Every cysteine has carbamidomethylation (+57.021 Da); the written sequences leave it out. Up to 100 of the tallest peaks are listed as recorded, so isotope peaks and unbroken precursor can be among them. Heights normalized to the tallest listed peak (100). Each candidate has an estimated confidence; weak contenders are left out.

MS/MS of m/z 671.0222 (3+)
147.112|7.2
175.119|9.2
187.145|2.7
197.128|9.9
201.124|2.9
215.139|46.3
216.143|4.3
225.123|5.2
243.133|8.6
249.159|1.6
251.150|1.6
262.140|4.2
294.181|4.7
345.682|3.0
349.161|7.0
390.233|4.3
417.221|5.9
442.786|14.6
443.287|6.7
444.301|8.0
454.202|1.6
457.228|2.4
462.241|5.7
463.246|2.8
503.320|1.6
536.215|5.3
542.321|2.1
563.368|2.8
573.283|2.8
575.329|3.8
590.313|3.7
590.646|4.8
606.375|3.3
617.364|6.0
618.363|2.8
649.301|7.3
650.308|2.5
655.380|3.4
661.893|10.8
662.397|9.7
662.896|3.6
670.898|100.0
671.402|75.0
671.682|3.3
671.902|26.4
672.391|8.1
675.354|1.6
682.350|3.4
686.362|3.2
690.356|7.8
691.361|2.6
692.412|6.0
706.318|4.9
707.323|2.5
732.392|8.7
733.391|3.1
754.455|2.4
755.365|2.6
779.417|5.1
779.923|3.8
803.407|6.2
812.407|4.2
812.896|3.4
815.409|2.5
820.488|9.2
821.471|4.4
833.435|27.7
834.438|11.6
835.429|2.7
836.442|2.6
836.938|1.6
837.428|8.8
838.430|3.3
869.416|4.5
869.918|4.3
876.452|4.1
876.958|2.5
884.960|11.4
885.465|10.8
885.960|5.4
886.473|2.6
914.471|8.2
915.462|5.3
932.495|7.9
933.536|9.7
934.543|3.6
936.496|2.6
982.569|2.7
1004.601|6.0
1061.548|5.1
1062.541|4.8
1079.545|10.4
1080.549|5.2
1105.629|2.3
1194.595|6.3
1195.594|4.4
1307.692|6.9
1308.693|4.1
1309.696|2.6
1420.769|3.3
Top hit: EIPNHILDFVTDNLKDK [0.99]
Mods: none; Chemical formula: C90H143N23O29; Calculated mass: 2010.0422 Da; Mass error: +1.3 ppm; Cleavages seen: 14 of 16; Taxon: Nasonia vitripennis; Measured neutral mass: 2010.045 Da; Residues the ladder does not order: E1-I2, P3-N4
Fragment ions:
| m/z | ion |
|---|---|
| 147.112 | y1 |
| 201.124 | int(VT) |
| 215.139 | a2 |
| 216.143 | a2 iso1 |
| 225.123 | b2-H2O |
| 243.133 | b2 |
| 251.150 | int(HI) |
| 262.140 | y2 |
| 349.161 | int(PNH) |
| 390.233 | y3 |
| 417.221 | y7^2 |
| 503.320 | y4 |
| 573.283 | b5-H2O |
| 575.329 | int(PNHIL) |
| 590.313 | y15^3 |
| 590.646 | y15^3 iso1 |
| 617.364 | y5 |
| 618.363 | y5 iso1 |
| 686.362 | b6-H2O |
| 690.356 | int(PNHILD) |
| 691.361 | int(PNHILD) iso1 |
| 732.392 | y6 |
| 733.391 | y6 iso1 |
| 779.417 | y13^2 |
| 779.923 | y13^2 iso1 |
| 815.409 | y7-H2O |
| 833.435 | y7 |
| 834.438 | y7 iso1 |
| 876.452 | y15-NH3^2 |
| 876.958 | y15-NH3^2 iso1 |
| 884.960 | y15^2 |
| 885.465 | y15^2 iso1 |
| 885.960 | y15^2 iso2 |
| 914.471 | b8-H2O |
| 915.462 | b8-NH3 |
| 932.495 | b8 |
| 1061.548 | b9-H2O |
| 1079.545 | b9 |
| 1080.549 | b9 iso1 |
| 1194.595 | y10 |
| 1195.594 | y10 iso1 |
| 1307.692 | y11 |
| 1308.693 | y11 iso1 |
| 1309.696 | y11 iso2 |
| 1420.769 | y12 |

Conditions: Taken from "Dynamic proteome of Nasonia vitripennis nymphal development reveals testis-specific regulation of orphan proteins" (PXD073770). The origin of the sample is Nasonia vitripennis. Protein cleavage by trypsin. Acquisition was done on Q Exactive HF.